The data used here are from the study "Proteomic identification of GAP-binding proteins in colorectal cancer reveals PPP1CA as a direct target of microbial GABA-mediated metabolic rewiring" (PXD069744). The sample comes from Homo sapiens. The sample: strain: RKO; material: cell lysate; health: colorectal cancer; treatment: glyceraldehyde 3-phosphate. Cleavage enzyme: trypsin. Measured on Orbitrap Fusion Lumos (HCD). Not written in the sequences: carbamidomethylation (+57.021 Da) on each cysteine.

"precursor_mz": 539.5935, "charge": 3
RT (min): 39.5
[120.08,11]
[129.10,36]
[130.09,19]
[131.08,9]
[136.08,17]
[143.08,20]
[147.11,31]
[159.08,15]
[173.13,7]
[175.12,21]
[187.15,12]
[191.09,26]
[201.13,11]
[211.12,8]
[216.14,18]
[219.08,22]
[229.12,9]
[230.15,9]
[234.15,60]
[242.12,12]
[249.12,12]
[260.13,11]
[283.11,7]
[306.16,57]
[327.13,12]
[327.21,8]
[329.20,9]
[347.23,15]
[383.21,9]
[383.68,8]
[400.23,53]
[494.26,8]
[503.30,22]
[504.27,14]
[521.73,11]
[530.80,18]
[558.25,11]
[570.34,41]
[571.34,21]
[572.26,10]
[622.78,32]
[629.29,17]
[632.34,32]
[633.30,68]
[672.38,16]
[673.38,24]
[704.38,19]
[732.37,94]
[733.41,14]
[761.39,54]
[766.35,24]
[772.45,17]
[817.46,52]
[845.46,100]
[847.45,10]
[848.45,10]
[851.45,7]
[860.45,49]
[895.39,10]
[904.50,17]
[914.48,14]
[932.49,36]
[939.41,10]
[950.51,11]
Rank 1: TGTITTFEHAHN[Deamidated]MR (confidence 0.98)
Monoisotopic mass: 1615.7413 Da
Mass error: +10.7 ppm
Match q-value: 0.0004
Protein: Elongation factor 2 (EEF2, P13639)
Measured neutral mass: 1615.759 Da
Marked peaks:
120.08,F immonium
131.08,a2
159.08,b2
175.12,y1
242.12,b3-H2O
260.13,b3
306.16,y2
383.68,y6²⁺
521.73,y8²⁺
558.25,y4
572.26,y9²⁺
622.78,y10²⁺
629.29,y5
766.35,y6
895.39,y7